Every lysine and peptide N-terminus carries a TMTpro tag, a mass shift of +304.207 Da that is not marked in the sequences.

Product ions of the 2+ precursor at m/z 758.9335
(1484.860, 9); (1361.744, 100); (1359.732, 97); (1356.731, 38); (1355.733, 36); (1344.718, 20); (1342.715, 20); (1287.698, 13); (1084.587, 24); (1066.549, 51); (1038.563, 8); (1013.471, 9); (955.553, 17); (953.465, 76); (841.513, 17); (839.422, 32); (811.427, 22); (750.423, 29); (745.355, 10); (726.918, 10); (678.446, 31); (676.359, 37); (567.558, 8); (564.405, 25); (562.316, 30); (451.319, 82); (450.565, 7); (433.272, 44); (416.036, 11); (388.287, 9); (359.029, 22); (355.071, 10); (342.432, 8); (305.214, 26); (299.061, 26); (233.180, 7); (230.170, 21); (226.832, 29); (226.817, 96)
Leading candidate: QENYNIK [0.99]
PTMs: only the fixed ones | Chemical formula: C55[13C]14H111N13[15N]4O20 | Precursor mass error: -1.2 ppm | Bonds covered: 6 of 6 | Neutral mass: 1515.852 Da
Annotation: 305.214 = tag ion; 433.272 = b1+; 451.319 = y1+; 562.316 = b2+; 564.405 = y2+; 676.359 = b3+; 678.446 = y3+; 750.423 = p-NH3++; 811.427 = a4+; 839.422 = b4+; 841.513 = y4+; 953.465 = b5+; 955.553 = y5+; 1066.549 = b6+; 1084.587 = y6+

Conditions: Protein cleavage by trypsin. Mass spectrometer: Orbitrap Fusion Lumos.